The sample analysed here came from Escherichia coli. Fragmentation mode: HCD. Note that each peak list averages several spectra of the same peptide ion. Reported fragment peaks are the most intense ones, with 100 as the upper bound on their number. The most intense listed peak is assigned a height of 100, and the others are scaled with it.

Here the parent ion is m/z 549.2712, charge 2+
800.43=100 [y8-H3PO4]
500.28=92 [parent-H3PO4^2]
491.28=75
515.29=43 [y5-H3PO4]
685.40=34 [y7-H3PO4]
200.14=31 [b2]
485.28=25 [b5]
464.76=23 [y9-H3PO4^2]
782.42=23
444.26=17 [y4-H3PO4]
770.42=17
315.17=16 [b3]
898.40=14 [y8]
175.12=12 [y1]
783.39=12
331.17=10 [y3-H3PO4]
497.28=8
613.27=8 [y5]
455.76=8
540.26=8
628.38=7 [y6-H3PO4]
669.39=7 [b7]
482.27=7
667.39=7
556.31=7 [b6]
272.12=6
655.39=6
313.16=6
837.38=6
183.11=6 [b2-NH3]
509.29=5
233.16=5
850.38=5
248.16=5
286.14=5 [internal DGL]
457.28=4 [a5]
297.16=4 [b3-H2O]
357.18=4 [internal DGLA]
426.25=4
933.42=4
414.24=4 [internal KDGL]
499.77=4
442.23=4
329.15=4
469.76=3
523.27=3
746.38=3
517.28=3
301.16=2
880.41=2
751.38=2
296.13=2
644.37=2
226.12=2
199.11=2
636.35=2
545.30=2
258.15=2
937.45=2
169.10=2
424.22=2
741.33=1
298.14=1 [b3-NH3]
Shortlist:
#1 AKDGLALSS(ph)R [uncertain]
#2 AKDGLALS(ph)SR [uncertain]
The peaks do not settle the modification site.
Protein's organism: Escherichia coli